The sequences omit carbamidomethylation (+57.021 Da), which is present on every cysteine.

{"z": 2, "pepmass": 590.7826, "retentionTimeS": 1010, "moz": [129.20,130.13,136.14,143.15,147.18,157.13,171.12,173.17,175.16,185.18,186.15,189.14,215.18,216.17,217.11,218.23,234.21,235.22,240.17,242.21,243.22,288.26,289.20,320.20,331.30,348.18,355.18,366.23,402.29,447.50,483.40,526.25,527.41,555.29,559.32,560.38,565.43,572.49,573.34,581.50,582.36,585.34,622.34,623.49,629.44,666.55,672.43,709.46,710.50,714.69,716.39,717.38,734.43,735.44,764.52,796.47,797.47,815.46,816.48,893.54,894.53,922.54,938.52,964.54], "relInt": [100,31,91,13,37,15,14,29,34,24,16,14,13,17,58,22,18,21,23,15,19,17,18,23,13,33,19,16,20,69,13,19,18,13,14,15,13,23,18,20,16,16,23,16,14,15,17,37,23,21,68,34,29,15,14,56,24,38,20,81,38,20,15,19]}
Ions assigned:
* 136.14 = Y immonium
* 157.13 = y1-18
* 175.16 = y1
* 189.14 = a2
* 217.11 = b2
* 288.26 = b3
* 402.29 = y3
* 447.50 = y8(2+)
* 559.32 = b6
* 565.43 = y4
* 622.34 = y5
* 709.46 = y6
* 796.47 = y7
* 797.47 = y7+i
* 893.54 = y8
* 894.53 = y8+i
* 964.54 = y9
Likeliest peptide: TDAPSSGYVQR [near certain, 99%]
Mods: none; Monoisotopic mass: 1179.5520 Da; Source protein: Synaptosomal-associated protein (A0A913XLQ9); Location: 131-141; Order not shown by the fragments: T1-D2, V9-Q10

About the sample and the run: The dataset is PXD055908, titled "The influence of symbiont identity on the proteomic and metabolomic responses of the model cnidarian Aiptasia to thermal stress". Organism of origin: Exaiptasia diaphana. Sample details: material: host tissue fraction (symbionts removed). Digest: trypsin. Setup: Orbitrap Fusion Lumos, HCD. The fragment scans are low resolution (about ±0.5 m/z).